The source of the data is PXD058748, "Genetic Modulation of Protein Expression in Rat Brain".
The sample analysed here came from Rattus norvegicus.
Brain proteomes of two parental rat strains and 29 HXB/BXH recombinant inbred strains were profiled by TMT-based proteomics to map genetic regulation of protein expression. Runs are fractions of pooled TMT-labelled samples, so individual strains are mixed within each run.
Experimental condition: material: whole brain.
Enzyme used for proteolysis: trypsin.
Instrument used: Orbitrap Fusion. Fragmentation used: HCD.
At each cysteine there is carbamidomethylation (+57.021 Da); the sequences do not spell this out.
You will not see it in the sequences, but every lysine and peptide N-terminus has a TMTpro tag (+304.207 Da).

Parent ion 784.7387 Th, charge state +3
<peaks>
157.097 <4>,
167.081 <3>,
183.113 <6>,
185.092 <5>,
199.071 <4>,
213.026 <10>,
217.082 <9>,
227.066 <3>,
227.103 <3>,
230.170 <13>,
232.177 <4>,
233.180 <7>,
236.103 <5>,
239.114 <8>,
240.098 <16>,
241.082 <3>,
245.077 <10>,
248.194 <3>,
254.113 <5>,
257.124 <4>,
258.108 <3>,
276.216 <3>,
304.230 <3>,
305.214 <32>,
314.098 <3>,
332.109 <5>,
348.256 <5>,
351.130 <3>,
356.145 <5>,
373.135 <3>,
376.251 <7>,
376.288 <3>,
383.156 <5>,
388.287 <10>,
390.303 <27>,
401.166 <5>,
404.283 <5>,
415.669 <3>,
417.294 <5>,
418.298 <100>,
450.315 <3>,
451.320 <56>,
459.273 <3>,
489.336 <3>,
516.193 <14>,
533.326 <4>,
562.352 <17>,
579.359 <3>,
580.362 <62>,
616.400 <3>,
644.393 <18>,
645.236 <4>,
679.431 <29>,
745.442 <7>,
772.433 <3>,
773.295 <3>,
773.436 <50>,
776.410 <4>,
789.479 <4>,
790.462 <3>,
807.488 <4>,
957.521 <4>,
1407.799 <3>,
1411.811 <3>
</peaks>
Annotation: 451.320 y1, 580.362 y2, 679.431 y3, 807.488 y4, 418.298 b1, 644.393 b3, 773.436 b4, 957.521 b6, 562.352 y2-H2O, 789.479 y4-H2O, 790.462 y4-NH3, 459.273 y5-H2O 2+, 390.303 a1, 616.400 a3, 745.442 a4, 157.097 PS-CO internal, 167.081 PS-H2O internal, 185.092 PS internal, 199.071 SE-H2O internal, 217.082 SE internal, 227.066 ED-H2O internal, 227.103 PE internal, 240.098 EQ-H2O internal, 245.077 ED internal, 257.124 QQ internal, 258.108 EQ internal, 314.098 SED-H2O internal, 332.109 SED internal, 356.145 PEE internal, 373.135 DEQ internal, 401.166 EPSS internal, 516.193 PSSED internal, 645.236 PSSEDE internal, 305.214 tag ion
Potential peptides:
  LPEEPSSEDEQQVEK | 99%
Mods: only the fixed ones
Precursor mass error: -2.0 ppm
Matched intensity: 78%
Bonds covered: 8 of 14
Protein match: Intersectin-1 (Itsn1, Q9WVE9)
Location: 329-343
Precursor neutral mass: 2351.194 Da
Order not fixed by the main ion series: P2-E3, P5-S6, S7-Q11